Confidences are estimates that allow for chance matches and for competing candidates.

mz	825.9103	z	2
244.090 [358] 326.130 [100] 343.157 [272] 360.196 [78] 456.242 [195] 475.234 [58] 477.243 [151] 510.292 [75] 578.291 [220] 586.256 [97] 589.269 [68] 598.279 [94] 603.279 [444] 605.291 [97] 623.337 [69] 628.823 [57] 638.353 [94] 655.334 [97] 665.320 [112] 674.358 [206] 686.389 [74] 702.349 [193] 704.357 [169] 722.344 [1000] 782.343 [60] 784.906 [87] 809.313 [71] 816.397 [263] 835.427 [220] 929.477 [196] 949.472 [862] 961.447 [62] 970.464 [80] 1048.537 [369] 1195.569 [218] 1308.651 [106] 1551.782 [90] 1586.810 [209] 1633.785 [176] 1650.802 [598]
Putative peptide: NEVLM[+15.9949]VNIGSTSTGGR (firm, 99%)
Mods: oxidation on M5 | Formula: C66H115N21O26S | Theoretical neutral mass: 1649.8043 Da | Precursor error: +1.1 ppm | Bonds covered: 10 of 15 | From protein: Eukaryotic translation initiation factor 2 subunit gamma (tif213, Q09130) | Protein positions: 380-395
Assigned peaks: y5 = 477.24, y6 = 578.29, y7 = 665.32, y8 = 722.34, y9 = 835.43, y10 = 949.47, y10++ = 475.23, y11 = 1048.54, y12 = 1195.57, y12++ = 598.28, y13 = 1308.65, y14++ = 704.36, b2 = 244.09, b3 = 343.16, b4 = 456.24, b5 = 603.28, b6 = 702.35, b7 = 816.40, b8 = 929.48, b3-NH3 = 326.13, b5-NH3 = 586.26, b6-CH4SO = 638.35, p = 1650.80, int VLM[+15.9949] = 360.20

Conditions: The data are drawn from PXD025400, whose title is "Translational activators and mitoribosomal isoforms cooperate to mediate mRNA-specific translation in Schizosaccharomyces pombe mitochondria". Origin (species): Schizosaccharomyces pombe 927. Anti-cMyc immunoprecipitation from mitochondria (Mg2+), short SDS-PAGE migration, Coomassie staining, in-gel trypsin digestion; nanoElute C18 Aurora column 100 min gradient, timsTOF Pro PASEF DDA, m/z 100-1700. The sample: material: mitochondria; extract: anti-cMyc immunoprecipitate. Cleavage enzyme: trypsin. Spectrometer: timsTOF Pro.